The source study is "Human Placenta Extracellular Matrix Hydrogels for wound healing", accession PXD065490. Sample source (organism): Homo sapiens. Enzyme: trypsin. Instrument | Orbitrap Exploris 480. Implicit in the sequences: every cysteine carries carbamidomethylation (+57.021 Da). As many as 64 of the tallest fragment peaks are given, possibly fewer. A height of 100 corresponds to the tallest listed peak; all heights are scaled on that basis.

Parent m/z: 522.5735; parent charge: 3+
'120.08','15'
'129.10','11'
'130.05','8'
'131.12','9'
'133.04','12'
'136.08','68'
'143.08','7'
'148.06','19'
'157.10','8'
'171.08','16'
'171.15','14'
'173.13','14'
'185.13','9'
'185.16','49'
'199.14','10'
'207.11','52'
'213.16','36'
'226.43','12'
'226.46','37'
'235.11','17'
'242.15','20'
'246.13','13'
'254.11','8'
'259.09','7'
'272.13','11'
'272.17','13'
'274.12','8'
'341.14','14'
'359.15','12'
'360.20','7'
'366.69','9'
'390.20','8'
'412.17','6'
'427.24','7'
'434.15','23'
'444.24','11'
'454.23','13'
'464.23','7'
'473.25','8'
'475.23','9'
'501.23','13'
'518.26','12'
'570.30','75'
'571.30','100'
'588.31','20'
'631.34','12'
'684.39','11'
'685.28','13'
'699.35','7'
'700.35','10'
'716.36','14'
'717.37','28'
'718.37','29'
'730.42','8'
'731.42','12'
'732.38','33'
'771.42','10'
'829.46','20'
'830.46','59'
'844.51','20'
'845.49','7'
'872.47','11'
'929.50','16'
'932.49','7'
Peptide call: CICPPGYSLQNEK [very strong]
Molecular formula: C66H104N18O22S2
Calculated monoisotopic mass: 1564.7014 Da
Precursor error: -1.7 ppm
Bond coverage: 7 of 12
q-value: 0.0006
Order taken from the database: C1-I2, P4-G6, N11-K13
Fragment ions: y3 390.20 | y4 518.26 | y5 631.34 | y6 718.37 | b2 274.12 | b3 434.15 | b6 685.28 | y1-H2O 129.10 | y4-NH3 501.23 | a1 133.04 | a2 246.13 | immonium Y 136.08
Probable co-eluting peptide: IVLQIDNAR (2+), giving b2 213.16 | y3 360.20 | y4 475.23 | y5 588.31 | y6 716.36 | y7 829.46